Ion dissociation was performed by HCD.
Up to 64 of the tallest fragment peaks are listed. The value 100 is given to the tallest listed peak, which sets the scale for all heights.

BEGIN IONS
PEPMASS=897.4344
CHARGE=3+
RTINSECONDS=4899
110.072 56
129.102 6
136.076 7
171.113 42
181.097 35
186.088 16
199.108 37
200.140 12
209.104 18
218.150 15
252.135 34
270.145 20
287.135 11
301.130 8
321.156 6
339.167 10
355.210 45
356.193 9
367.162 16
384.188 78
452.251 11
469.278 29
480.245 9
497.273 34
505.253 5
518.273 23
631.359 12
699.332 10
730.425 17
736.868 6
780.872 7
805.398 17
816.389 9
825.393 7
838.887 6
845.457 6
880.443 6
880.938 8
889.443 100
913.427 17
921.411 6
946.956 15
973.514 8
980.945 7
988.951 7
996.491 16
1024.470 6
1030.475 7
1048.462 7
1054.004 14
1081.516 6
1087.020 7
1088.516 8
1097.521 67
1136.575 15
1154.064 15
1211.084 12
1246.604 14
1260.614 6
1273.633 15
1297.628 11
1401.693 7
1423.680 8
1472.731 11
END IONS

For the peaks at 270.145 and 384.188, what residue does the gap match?
The gap comes to 114.043. The residue that fits is asparagine (N), residue mass 114.043.

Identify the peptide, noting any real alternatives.
PTANISDVDPAHAQHYQDVLYHAK [secure]

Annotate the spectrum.
110.072: imm H | 129.102: y_1-H2O | 136.076: imm Y | 171.113: a_2 | 181.097: b_2-H2O | 186.088: int. AN | 199.108: b_2 | 200.140: y_2-H2O | 209.104: int. AH | 218.150: y_2 | 252.135: b_3-H2O | 270.145: b_3 | 287.135: int. TAN | 301.130: int. HY | 355.210: y_3 | 356.193: a_4 | 367.162: b_4-NH3 | 384.188: b_4 | 469.278: a_5 | 480.245: b_5-NH3 | 497.273: b_5 | 505.253: int. PAHAQ | 518.273: y_4 | 631.359: y_5 | 699.332: b_7 | 730.425: y_6 | 736.868: y_12²⁺ | 805.398: y_13²⁺ | 845.457: y_7 | 880.443: y_15-H2O²⁺ | 880.938: y_15-NH3²⁺ | 889.443: y_15²⁺ | 913.427: b_9 | 946.956: y_16²⁺ | 973.514: y_8 | 980.945: b_18²⁺ | 996.491: y_17²⁺ | 1030.475: b_19²⁺ | 1054.004: y_18²⁺ | 1081.516: b_11 | 1087.020: b_20²⁺ | 1088.516: y_19-H2O²⁺ | 1097.521: y_19²⁺ | 1136.575: y_9 | 1154.064: y_20²⁺ | 1211.084: y_21²⁺ | 1246.604: y_22²⁺ | 1273.633: y_10 | 1401.693: y_11 | 1472.731: y_12

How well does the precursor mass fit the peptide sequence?
Compared with the calculated m/z (897.4368), the error amounts to -2.6 ppm.

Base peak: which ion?
m/z 889.443 represents y_15²⁺, namely the last 15 residues (PAHAQHYQDVLYHAK), charge 2+.

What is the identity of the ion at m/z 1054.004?
That peak, m/z 1054.004, is y_18²⁺: the last 18 residues (DVDPAHAQHYQDVLYHAK), charge 2+.